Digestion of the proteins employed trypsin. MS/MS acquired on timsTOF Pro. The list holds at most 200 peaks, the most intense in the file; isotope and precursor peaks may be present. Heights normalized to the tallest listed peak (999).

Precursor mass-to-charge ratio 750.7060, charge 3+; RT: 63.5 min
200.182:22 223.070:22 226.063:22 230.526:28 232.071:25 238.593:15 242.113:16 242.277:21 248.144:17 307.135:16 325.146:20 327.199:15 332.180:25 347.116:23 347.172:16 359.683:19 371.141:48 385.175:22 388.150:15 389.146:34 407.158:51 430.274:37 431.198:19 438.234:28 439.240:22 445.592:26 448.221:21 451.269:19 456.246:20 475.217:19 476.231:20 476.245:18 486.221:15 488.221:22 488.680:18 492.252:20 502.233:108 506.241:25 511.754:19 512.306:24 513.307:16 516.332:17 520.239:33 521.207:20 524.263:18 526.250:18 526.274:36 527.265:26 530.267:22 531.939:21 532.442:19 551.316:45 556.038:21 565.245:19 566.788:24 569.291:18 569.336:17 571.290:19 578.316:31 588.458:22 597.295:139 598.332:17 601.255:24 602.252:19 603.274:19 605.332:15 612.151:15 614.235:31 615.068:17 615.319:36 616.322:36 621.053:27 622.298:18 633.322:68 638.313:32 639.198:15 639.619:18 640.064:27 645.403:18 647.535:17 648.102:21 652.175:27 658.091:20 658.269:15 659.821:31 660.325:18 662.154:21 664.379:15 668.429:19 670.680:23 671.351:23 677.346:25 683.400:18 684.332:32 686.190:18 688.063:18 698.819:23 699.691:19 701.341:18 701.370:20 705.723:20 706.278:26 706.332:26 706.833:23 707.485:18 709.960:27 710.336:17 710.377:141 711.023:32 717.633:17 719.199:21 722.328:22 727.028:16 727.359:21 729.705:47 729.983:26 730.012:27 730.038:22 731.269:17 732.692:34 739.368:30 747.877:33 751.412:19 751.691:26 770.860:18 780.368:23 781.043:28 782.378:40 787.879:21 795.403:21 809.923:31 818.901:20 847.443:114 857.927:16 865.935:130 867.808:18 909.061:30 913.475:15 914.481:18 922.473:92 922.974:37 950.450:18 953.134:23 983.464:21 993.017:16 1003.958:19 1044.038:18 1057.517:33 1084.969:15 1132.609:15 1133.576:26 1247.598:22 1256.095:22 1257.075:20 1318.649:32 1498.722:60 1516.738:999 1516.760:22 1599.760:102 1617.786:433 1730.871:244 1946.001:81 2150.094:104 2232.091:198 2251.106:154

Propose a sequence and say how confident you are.
M(ox)GTTILTPTADGDLHIAYTSR [0.99]

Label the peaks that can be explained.
* 1516.738 = y14
* 1617.786 = y15
* 1730.871 = y16
* 710.377 = y6
* 597.295 = y5
* 865.935 = y16^2
* 847.443 = y7
* 502.233 = b5-18
* 1599.760 = y15-18
* 922.473 = y17^2
* 633.322 = b6
* 1498.722 = y14-18
* 407.158 = b4
* 922.974 = y17^2 iso1
* 615.319 = b6-18
* 389.146 = b4-18
* 520.239 = b5
* 1318.649 = y12
* 659.821 = y12^2
* 566.788 = y10^2
* 1247.598 = y11
* 456.246 = b5-64
* 701.341 = y13-18^2
* 770.860 = b15^2
* 526.250 = y4
* 660.325 = y12^2 iso1
* 710.336 = y13^2
* 242.113 = b3-64
* 605.332 = a6
* 913.475 = y17-18^2